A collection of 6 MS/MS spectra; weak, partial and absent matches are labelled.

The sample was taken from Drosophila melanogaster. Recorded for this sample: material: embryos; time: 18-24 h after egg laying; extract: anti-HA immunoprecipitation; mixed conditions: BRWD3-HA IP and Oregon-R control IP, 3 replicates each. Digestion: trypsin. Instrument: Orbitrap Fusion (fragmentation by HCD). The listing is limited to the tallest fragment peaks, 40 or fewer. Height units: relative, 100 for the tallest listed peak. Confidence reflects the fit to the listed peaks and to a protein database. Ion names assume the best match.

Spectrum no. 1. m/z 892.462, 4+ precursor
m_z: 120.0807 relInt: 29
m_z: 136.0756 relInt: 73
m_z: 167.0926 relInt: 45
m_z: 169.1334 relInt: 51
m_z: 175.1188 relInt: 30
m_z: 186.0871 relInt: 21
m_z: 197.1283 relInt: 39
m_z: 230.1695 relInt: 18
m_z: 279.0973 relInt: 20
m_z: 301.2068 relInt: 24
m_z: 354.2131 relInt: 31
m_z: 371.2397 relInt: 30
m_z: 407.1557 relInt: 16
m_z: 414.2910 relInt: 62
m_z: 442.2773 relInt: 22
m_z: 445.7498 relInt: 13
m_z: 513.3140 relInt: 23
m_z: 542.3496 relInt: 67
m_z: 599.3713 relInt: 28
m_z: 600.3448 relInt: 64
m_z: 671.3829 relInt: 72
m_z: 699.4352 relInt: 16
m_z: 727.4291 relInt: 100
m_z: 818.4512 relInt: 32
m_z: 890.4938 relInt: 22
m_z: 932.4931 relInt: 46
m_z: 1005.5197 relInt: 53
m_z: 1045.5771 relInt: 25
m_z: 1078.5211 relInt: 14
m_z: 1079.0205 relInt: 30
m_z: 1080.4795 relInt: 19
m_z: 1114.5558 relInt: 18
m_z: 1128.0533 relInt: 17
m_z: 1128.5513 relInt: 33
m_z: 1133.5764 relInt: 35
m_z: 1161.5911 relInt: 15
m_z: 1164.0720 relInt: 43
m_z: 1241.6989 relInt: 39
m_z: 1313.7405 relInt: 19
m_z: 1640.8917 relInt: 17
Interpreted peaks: 120.0807 -> imm. F; 136.0756 -> imm. Y; 169.1334 -> internal PV-CO; 175.1188 -> y1; 186.0871 -> internal QG; 197.1283 -> internal PV; 230.1695 -> intact tag; 279.0973 -> internal YD; 301.2068 -> b1; 354.2131 -> y3-NH3; 371.2397 -> y3; 407.1557 -> internal QYD; 414.2910 -> b2; 442.2773 -> y4; 513.3140 -> y5; 542.3496 -> b3; 599.3713 -> b4; 600.3448 -> y6; 671.3829 -> y7; 699.4352 -> a5; 727.4291 -> b5; 818.4512 -> y8; 890.4938 -> b6; 932.4931 -> y9; 1005.5197 -> b7; 1045.5771 -> y10; 1078.5211 -> b19 2+; 1079.0205 -> b19 2+ isotope; 1128.0533 -> b20 2+; 1128.5513 -> b20 2+ isotope; 1133.5764 -> b8; 1241.6989 -> y12
Sequence: (+229.16)-AIQGQYDQLGGSSQAH(+57.02)NGGVAPVLNFASAAPVR (prob. 60%)

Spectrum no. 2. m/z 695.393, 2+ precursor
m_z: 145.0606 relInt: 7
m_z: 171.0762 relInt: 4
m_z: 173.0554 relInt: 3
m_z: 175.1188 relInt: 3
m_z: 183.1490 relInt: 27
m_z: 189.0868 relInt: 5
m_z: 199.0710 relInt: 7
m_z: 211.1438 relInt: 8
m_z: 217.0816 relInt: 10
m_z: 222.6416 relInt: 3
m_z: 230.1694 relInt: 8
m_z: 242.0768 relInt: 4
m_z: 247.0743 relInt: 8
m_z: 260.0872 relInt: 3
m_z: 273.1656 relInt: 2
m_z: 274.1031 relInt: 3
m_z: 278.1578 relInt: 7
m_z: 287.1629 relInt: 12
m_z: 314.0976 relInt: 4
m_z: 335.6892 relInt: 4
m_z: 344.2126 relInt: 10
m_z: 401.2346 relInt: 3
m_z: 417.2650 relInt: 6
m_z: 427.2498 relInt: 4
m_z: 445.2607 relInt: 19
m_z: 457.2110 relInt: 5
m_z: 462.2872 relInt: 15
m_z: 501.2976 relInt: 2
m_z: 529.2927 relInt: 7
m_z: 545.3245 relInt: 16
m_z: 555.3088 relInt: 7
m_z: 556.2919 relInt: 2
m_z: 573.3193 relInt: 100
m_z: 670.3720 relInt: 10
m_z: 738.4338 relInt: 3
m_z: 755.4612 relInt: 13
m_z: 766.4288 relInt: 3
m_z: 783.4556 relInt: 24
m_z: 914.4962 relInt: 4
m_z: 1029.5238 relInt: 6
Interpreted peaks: 175.1188 -> y1; 230.1694 -> intact tag; 1029.5238 -> y9-H2O
Sequence: (+229.16)-LSIEN(+0.98)SDLLR (prob. 30%); alternatively (+229.16)-NTVAMLNELR (prob. 5%)

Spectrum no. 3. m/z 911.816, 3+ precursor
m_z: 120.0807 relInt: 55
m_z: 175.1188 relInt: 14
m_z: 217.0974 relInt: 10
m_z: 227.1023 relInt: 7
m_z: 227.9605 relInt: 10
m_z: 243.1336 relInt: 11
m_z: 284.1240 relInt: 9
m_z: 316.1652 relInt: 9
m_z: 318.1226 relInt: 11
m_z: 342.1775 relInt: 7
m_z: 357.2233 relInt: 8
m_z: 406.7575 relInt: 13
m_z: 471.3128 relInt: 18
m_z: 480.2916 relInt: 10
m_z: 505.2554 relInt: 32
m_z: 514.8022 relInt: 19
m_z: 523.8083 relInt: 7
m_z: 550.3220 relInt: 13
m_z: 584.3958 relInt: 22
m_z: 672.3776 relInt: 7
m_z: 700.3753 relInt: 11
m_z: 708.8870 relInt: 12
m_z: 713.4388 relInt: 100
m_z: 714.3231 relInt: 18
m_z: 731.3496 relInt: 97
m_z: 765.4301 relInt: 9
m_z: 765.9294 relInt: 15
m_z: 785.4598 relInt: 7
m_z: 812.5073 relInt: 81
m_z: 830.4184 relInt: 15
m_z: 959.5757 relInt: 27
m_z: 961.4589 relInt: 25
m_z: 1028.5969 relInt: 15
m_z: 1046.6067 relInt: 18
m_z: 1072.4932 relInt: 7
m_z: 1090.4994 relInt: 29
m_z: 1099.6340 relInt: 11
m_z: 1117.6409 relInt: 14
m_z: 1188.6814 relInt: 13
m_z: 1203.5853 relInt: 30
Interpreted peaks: 120.0807 -> imm. F; 175.1188 -> y1; 227.1023 -> internal PE; 243.1336 -> internal LE; 284.1240 -> internal PEG; 318.1226 -> y2-NH3; 342.1775 -> internal NNL; 471.3128 -> b3; 505.2554 -> y4; 584.3958 -> b4; 713.4388 -> b5; 714.3231 -> y6-NH3; 731.3496 -> y6; 812.5073 -> b6; 830.4184 -> y7; 959.5757 -> b7; 961.4589 -> y8; 1028.5969 -> b8-H2O; 1046.6067 -> b8; 1072.4932 -> y9-H2O; 1090.4994 -> y9; 1099.6340 -> b9-H2O; 1117.6409 -> b9; 1188.6814 -> b10; 1203.5853 -> y10
Sequence: (+229.16)-LGALEVFSAANNLLEMVPEGLC(+57.02)R selected as M+1 (prob. 99%)
Calculated mass: 2731.4240 Da
Protein's organism: Drosophila melanogaster
Stretches of unproven order: L1-A3, N11-L13, P18-E19, G20-C22

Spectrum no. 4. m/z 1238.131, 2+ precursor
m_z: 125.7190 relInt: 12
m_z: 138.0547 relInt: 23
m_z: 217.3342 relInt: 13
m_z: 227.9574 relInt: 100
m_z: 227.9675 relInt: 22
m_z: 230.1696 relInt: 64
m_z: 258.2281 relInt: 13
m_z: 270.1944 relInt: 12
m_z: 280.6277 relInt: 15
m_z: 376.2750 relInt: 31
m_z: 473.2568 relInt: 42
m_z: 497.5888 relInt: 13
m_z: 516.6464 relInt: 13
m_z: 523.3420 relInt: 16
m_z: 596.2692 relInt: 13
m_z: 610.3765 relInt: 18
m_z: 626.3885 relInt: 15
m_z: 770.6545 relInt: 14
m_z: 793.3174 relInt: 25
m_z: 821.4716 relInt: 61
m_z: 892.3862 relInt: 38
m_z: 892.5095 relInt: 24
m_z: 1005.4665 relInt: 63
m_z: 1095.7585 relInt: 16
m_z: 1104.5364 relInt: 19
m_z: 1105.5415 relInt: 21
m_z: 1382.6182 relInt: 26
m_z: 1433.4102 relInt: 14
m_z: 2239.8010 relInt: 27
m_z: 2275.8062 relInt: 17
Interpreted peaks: 230.1696 -> intact tag; 376.2750 -> y1; 473.2568 -> b3; 523.3420 -> y2; 610.3765 -> y3; 793.3174 -> b5; 821.4716 -> y5; 892.3862 -> b6; 892.5095 -> y6; 1005.4665 -> b7; 1104.5364 -> b8; 1105.5415 -> b8 isotope; 1382.6182 -> b10
Sequence: (+229.16)-GADC(+57.02)C(+57.02)VLVYDVTAPNSFK(+229.16) selected as M+1 (prob. 99%)
Calculated mass: 2473.2387 Da
Protein's organism: Drosophila melanogaster
Stretches of unproven order: G1-D3, Y9-D10, V11-T12, P14-N15

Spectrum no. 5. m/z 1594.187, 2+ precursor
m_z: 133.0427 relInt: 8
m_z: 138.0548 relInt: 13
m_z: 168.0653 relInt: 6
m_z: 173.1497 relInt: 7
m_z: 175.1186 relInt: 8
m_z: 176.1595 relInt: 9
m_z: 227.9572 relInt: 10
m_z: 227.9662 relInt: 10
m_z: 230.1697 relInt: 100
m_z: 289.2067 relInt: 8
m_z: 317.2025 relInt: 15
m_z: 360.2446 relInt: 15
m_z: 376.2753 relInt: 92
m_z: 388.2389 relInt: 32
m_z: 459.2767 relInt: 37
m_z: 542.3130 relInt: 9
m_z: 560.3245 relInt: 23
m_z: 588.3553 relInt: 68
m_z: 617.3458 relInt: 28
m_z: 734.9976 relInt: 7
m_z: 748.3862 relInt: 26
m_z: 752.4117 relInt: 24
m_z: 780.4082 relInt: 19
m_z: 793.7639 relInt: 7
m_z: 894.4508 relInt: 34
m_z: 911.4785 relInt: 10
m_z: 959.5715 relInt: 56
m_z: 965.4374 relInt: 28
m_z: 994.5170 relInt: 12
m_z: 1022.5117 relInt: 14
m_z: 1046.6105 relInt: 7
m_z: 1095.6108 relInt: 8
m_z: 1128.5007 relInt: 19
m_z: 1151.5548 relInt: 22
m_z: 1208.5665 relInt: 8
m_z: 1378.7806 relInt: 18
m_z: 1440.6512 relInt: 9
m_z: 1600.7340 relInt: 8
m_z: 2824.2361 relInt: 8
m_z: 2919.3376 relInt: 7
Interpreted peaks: 133.0427 -> imm. C(cam); 230.1697 -> intact tag; 289.2067 -> a1; 317.2025 -> b1; 360.2446 -> a2; 376.2753 -> y1; 388.2389 -> b2; 459.2767 -> b3; 542.3130 -> b4-H2O; 560.3245 -> b4; 588.3553 -> y3; 617.3458 -> b5; 748.3862 -> y4; 752.4117 -> a6; 780.4082 -> b6; 894.4508 -> b7; 965.4374 -> y6; 994.5170 -> a8; 1022.5117 -> b8; 1128.5007 -> y7; 1151.5548 -> b9; 1208.5665 -> b10; 1440.6512 -> y10-H2O
Sequence: (+229.16)-SAATGYNQEGC(+57.02)AC(+57.02)ETTQYGC(+57.02)C(+57.02)PDK(+229.16) selected as M+1 (prob. 99%)
Calculated mass: 3185.3564 Da
Protein's organism: Drosophila melanogaster
Stretches of unproven order: C11-Q17, G19-C20, P22-D23

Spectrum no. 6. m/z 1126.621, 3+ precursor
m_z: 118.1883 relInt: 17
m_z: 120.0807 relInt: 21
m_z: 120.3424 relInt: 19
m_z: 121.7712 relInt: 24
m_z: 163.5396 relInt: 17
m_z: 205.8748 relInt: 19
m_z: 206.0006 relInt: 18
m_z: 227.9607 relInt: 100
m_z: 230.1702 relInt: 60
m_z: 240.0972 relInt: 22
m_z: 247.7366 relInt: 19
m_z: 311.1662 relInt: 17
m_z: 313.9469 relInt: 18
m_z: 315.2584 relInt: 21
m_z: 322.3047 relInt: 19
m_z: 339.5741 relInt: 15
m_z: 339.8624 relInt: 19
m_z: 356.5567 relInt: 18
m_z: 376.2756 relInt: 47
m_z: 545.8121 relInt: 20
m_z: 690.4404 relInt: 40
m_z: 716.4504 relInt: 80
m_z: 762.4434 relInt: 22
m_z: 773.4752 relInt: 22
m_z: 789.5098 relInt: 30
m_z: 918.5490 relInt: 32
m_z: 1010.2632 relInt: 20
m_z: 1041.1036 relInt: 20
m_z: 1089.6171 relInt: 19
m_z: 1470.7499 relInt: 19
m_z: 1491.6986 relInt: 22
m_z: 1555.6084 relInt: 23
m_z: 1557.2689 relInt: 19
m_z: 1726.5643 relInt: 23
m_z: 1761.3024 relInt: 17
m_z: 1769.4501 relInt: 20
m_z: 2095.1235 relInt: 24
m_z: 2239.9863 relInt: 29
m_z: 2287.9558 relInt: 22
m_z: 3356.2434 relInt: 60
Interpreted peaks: 120.0807 -> imm. F; 230.1702 -> intact tag; 376.2756 -> y1; 690.4404 -> b4; 716.4504 -> y5; 789.5098 -> b5; 918.5490 -> b6
Sequence: (+229.16)-SFLIVEN(+0.98)GLFQEQQIIEQLTTPTAAK(+229.16) (prob. 15%); alternatively (+229.16)-SFLIVENGLFQEQ(+0.98)QIIEQLTTPTAAK(+229.16) (prob. 10%); alternatively (+229.16)-SFLIVENGLFQEQQ(+0.98)IIEQLTTPTAAK(+229.16) (prob. 10%); alternatively (+229.16)-SFLIVENGLFQ(+0.98)EQQIIEQLTTPTAAK(+229.16) (prob. 10%)